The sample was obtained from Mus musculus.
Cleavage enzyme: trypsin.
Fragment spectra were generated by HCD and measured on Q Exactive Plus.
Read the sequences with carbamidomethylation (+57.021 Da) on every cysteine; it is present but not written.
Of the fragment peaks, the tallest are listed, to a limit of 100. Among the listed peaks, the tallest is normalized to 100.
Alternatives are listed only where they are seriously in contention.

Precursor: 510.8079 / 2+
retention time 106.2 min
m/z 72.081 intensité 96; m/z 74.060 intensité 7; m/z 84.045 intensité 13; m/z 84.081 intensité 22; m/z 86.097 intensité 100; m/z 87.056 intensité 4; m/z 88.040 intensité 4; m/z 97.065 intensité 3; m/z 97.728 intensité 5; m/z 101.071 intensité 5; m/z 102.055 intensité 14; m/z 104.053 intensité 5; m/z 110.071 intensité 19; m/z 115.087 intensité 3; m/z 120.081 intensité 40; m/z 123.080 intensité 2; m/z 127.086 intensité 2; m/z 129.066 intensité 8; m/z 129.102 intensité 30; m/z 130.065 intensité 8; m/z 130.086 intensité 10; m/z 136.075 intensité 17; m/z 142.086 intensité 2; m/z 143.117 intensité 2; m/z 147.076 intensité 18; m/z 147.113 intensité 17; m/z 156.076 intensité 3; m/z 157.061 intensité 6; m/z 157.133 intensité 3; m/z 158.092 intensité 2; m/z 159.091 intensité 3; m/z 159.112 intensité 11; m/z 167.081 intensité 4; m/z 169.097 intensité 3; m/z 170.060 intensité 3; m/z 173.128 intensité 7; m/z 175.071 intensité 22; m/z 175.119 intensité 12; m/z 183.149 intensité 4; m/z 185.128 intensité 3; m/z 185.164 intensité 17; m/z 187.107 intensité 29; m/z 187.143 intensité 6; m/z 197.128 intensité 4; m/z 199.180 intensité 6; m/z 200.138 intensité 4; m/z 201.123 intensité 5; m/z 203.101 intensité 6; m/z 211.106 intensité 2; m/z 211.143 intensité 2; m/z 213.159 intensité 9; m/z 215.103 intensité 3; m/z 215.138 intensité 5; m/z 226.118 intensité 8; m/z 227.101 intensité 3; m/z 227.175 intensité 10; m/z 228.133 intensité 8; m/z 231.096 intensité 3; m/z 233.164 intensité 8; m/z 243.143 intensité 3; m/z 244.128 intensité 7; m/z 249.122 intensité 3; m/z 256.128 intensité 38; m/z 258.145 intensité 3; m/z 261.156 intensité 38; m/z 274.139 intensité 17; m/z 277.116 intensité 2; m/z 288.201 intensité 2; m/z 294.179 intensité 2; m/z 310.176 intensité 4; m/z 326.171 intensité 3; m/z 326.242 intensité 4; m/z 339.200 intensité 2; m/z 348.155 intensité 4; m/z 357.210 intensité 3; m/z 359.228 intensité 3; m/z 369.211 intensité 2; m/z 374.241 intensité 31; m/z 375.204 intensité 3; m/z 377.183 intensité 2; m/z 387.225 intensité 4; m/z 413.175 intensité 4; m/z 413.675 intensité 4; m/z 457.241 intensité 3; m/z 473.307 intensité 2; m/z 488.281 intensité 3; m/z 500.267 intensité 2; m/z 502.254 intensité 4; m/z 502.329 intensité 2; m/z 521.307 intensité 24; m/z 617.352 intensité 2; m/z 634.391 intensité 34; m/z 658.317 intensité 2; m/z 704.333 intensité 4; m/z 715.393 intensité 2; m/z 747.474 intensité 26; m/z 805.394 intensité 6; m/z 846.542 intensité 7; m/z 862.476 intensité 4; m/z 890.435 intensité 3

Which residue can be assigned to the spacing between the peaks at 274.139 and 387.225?
Subtraction gives 113.086, which matches the residue mass of leucine or isoleucine (L/I) (113.084).

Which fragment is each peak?
147.113: y1 +K, 261.156: y2 +N, 374.241: y3 +L, 521.307: y4 +F, 634.391: y5 +L, 747.474: y6 +I, 846.542: y7 +V, 175.071: b2 +SS, 274.139: b3 +V, 387.225: b4 +I, 129.102: y1-H2O, 130.086: y1-NH3, 243.143: y2-H2O, 244.128: y2-NH3, 357.210: y3-NH3, 157.061: b2-H2O, 256.128: b3-H2O, 369.211: b4-H2O, 147.076: a2, 359.228: a4, 159.112: int(SV-CO), 169.097: int(SV-H2O), 185.164: int(VI-CO), 187.107: int(SV), 199.180: int(IL-CO), 200.138: int(LN-CO), 213.159: int(VI), 227.175: int(IL), 228.133: int(LN), 326.242: int(VIL), 375.204: int(FLN), 72.081: imm(V), 84.081: imm(K-NH3), 86.097: imm(L/I), 87.056: imm(N), 120.081: imm(F)

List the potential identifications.
SSVILFLNK (prob. 0.99)

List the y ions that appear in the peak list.
y1, y2, y3, y4, y5, y6 and y7.